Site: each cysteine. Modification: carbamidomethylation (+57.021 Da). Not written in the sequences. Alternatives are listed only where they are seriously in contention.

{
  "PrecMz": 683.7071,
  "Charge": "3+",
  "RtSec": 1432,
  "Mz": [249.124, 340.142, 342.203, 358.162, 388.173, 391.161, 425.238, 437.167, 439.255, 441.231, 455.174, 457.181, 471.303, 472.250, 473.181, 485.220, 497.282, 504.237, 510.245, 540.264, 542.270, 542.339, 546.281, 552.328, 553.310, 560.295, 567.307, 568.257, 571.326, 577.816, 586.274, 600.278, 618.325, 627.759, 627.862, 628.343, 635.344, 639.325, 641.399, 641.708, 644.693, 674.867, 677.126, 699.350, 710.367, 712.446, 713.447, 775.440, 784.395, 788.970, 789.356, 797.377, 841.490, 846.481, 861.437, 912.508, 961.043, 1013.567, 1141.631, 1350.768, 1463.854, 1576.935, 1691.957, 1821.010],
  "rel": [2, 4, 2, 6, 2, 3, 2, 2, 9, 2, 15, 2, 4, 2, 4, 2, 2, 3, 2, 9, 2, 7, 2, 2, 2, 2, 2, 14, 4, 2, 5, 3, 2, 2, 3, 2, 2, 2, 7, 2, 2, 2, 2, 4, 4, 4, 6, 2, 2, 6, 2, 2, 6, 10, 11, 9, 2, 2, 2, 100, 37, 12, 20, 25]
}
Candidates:
1. EVEDLLPLLDAEAVAARPK: 0.90
Modifications: none
Chemical formula: C91H153N23O30
Error: -7.8 ppm
Share of listed intensity explained: 71%
Backbone bonds with an ion: 10 of 18
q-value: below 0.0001
Species: Akkermansia muciniphila
Measured neutral mass: 2048.099 Da
Matched peaks: int. DLL 342.20; b3 358.16; int. DLLP 439.26; b4-H2O 455.17; y4 471.30; b4 473.18; y5 542.34; b5-H2O 568.26; b5 586.27; y6 641.40; b6 699.35; y7 712.45; y15²⁺ 788.97; y8 841.49; y16²⁺ 846.48; y13 1350.77; y14 1463.85; y15 1576.94; y16 1691.96; y17 1821.01

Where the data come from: Sampled organism(s): Akkermansia muciniphila ATCC BAA-835. The sample: strain: ATCC BAA-835; treatment: monoculture; medium: BHI base medium; material: cell pellet; time: 24 h. The proteins were cleaved with trypsin. Instrument: timsTOF Pro.